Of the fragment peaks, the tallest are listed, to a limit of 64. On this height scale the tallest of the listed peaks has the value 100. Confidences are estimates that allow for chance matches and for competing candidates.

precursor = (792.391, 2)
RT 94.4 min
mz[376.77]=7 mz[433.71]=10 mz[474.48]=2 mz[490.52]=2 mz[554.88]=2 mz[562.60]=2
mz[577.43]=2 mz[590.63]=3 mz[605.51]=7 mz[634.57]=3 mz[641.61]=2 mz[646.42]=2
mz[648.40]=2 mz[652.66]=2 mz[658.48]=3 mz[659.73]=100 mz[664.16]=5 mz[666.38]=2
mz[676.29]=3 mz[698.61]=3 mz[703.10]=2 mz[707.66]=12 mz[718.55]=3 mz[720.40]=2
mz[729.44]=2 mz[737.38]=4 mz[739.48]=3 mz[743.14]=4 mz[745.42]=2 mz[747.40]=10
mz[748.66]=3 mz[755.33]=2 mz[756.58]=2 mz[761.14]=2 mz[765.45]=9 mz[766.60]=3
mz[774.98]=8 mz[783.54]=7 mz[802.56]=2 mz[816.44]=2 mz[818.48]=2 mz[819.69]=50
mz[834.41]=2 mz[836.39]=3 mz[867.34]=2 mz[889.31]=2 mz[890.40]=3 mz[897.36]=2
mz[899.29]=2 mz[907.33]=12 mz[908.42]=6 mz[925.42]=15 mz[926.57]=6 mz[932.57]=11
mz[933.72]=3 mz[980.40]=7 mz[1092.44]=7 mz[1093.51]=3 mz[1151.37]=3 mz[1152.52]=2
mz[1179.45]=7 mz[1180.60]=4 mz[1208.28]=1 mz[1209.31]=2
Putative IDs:
1. VASFSC(cam)LC(cam)PEGK(tmt) (99%)
Chemical formula: C65[13C]4H111N16[15N]O21S2 | Calculated monoisotopic mass: 1582.7686 Da | Share of listed intensity explained: 64% | Source protein: Neurogenic locus notch homolog protein 2 (Notch2, O35516) | Residues: 357-368 | Stretches of unproven order: V1-A2, S3-C6, G11-K12
Peak labels: y(2) = 433.71; y(3) = 562.60; y(4) = 659.73; y(5) = 819.69; y(6) = 932.57; y(10)^2 = 707.66; b(7) = 765.45; b(8) = 925.42; y(5)-NH3 = 802.56; b(7)-H2O = 747.40; b(8)-H2O = 907.33; precursor-H2O^2 = 783.54; b(7)+i = 766.60; b(8)-H2O+i = 908.42; b(8)+i = 926.57; y(6)+i = 933.72

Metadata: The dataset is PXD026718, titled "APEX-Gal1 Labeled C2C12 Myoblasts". The sample derives from Mus musculus. Conditions of this sample: strain: C2C12; material: myoblast cells; treatment: APEX-galectin-1 proximity labeling; extract: streptavidin enrichment of biotinylated proteins. enzyme=trypsin. Recorded with CID fragmentation (instrument: Orbitrap Fusion). Fragment tolerance: 0.5 m/z.